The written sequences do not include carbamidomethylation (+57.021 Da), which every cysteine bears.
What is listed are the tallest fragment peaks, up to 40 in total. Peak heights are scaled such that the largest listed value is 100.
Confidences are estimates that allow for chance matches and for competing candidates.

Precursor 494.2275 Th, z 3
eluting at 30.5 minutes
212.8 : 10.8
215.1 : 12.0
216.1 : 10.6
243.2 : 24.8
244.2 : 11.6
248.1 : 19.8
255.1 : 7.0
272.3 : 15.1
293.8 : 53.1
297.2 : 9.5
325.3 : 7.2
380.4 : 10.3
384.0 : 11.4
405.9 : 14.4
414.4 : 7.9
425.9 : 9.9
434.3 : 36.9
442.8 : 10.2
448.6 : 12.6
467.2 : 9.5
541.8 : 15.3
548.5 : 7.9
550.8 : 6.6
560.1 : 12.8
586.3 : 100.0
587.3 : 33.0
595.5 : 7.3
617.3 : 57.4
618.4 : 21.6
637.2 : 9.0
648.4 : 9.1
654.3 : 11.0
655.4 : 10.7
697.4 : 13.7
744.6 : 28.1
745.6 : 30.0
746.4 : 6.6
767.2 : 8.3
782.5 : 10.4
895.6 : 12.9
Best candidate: SCDQYKLPGCPR
Posterior probability: 0.99
Modifications: only the fixed ones
Formula: C61H97N19O20S2
Calculated mass: 1479.6599 Da
Error: +0.5 ppm
Observed mass: 1479.661 Da
Termini: one end was not made by the enzyme
Residues the ladder does not order: Q4-Y5, P8-C10, P11-R12
Annotated peaks: b2 = 248.1, y2 = 272.3, y5(2+) = 293.8, b7(2+) = 448.6, y9-18(2+) = 550.8, y9(2+) = 560.1, y5 = 586.3, y5 isotope = 587.3, y10(2+) = 617.3, b5 = 654.3, y11(2+) = 697.4, b6 = 782.5, b7 = 895.6

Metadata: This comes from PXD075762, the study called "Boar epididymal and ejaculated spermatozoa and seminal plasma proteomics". Taxonomy: Sus scrofa domesticus. Sample conditions: strain: Pietrain; material: epididymal spermatozoa; health: mature fertile; fraction: gel band 20; extract: SDS extraction, SDS-PAGE in-gel tryptic digest. Peptides were generated by digestion with trypsin. Fragmentation by CID; spectra measured on LTQ Orbitrap Velos. Low-resolution MS/MS; allow 0.5 m/z on fragment masses.